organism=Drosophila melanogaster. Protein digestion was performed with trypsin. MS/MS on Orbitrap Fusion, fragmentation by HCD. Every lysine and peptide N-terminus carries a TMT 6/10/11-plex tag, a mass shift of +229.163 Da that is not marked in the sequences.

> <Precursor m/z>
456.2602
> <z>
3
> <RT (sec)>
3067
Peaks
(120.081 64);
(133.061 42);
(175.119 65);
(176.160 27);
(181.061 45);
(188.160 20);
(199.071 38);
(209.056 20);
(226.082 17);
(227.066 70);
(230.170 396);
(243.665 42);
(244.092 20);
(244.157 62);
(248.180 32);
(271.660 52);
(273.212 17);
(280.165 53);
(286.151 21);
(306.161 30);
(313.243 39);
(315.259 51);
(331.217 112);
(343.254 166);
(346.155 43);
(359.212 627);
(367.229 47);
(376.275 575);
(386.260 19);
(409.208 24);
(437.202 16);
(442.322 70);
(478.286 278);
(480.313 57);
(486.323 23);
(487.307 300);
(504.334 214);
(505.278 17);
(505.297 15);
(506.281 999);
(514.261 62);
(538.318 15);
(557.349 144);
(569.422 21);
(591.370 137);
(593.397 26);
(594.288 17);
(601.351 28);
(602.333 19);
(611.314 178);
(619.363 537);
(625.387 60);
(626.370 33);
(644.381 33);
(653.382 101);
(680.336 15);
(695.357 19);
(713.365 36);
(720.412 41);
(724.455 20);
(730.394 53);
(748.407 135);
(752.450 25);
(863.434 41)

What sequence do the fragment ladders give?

The neutral mass is 1365.759 Da for the 3+ precursor at m/z 456.2602.

b series, N-terminal end first, starting from the mass of a proton (1.007):
b1 359.212: +358.205 = E with the terminal +229.16
b2 506.281: +147.069 = F
b3 619.363: +113.082 = L/I
b4 748.407: +129.044 = E
b5 863.434: +115.027 = D
Remaining mass between the last b ion and MH+ - H2O: 485.32 = a gap that may be K(+229.16) + Q (this step gives no order)

The steps fix EFLED<485.32>, where a mass stands for residues that they leave open. I and L are not distinguished.

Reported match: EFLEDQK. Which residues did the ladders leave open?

Gap 485.32 -> QK[TMT6plex] (485.316)
The whole peptide comes to 1365.755 Da, against 1365.759 measured.

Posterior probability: 99%
Annotation:
ion	m/z
y(1)+ +K	376.275
y(2)+ +Q	504.334
b(1)+ +E	359.212
b(2)+ +F	506.281
b(3)+ +L	619.363
b(4)+ +E	748.407
b(5)+ +D	863.434
y(2)-H2O+	486.323
y(2)-NH3+	487.307
y(2)-NH3++	244.157
y(3)-NH3+	602.333
b(3)-H2O+	601.351
b(4)-H2O+	730.394
a(1)+	331.217
a(2)+	478.286
a(3)+	591.370
a(4)+	720.412
internal DQ	244.092
immonium F	120.081
whole tag	230.170